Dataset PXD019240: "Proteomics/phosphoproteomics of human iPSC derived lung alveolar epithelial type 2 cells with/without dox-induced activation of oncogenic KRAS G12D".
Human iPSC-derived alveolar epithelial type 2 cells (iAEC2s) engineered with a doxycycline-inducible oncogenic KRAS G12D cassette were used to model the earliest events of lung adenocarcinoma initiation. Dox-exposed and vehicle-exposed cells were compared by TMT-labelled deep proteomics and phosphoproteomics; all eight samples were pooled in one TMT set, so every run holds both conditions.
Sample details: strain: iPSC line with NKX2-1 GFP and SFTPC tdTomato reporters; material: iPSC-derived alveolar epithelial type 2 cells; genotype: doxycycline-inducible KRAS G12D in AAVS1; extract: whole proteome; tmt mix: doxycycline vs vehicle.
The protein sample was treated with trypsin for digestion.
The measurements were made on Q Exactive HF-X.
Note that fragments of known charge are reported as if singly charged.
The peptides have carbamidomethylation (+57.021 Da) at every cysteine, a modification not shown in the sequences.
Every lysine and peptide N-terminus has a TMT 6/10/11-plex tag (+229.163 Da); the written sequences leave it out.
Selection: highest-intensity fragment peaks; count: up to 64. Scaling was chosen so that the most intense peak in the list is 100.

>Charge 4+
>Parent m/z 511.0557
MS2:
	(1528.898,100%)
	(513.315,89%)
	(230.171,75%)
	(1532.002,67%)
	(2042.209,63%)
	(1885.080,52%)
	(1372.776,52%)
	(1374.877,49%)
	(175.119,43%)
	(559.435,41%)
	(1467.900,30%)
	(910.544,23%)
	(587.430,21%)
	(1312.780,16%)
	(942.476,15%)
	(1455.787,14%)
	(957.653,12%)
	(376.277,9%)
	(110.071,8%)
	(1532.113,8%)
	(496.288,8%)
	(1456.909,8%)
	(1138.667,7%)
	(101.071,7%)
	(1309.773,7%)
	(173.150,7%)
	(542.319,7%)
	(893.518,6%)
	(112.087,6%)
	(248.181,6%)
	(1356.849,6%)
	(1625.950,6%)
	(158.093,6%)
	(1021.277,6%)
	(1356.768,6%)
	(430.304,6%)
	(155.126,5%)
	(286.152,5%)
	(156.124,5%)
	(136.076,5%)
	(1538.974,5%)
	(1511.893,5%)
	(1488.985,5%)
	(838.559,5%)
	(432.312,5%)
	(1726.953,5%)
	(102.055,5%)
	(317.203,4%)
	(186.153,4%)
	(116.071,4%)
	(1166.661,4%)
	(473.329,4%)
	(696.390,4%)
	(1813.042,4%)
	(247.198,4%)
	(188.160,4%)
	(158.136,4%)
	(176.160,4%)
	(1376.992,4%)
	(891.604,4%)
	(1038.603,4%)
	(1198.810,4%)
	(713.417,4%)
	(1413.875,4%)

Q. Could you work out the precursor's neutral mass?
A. From (m/z − 1.00728) × 4 we get 2040.194 Da.

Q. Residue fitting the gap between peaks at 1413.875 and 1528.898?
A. The residue mass of aspartate (D) is 115.027, which matches the gap of 115.023.

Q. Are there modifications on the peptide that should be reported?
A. Nope.

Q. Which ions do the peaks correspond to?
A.
- 101.071: imm(Q)
- 102.055: imm(E)
- 112.087: imm(R-17)
- 158.093: y1-17
- 175.119: y1
- 230.171: intact tag
- 286.152: y2-17
- 496.288: y4-17
- 513.315: y4
- 559.435: a1
- 587.430: b1
- 1356.849: b6
- 1413.875: b7
- 1528.898: b8
- 1625.950: b9

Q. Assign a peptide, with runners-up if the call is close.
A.
1. KPGKEEGDPLQR [99%]

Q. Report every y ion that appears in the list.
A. y1 and y4.

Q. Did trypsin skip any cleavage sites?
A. Cleavage did not occur after K4; the total is 1.

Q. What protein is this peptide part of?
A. Mitotic checkpoint serine/threonine-protein kinase BUB1 beta (BUB1B, O60566), residues 370 to 381.

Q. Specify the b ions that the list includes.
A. b1, b6, b7, b8 and b9.